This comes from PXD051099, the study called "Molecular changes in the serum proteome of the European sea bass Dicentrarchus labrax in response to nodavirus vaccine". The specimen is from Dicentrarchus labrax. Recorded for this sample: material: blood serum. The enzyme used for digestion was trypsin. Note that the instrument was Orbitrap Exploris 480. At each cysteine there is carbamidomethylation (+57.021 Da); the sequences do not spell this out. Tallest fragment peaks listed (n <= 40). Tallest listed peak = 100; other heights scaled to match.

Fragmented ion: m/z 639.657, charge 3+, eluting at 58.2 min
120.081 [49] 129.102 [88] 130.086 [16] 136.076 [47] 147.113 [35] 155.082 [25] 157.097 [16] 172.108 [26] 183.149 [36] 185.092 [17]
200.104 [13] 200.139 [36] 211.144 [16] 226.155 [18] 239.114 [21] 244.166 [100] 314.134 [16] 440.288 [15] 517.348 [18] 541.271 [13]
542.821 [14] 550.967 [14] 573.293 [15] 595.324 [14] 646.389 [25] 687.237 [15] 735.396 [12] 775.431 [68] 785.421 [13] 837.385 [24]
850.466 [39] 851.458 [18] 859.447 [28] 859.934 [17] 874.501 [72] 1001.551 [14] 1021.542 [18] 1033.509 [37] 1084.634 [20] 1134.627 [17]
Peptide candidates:
#1 QAPGSEAFQAAMEKNPLK - tentative, 55%
Neutral mass: 1915.949 Da
Fragment assignments: 147.113 is y(1)+ | 1001.551 is y(9)+ | 859.447 is y(16)++ | 573.293 is y(16)+++ | 200.104 is b(2)+ | 129.102 is y(1)-H2O+ | 130.086 is y(1)-NH3+ | 172.108 is a(2)+ | 120.081 is immonium F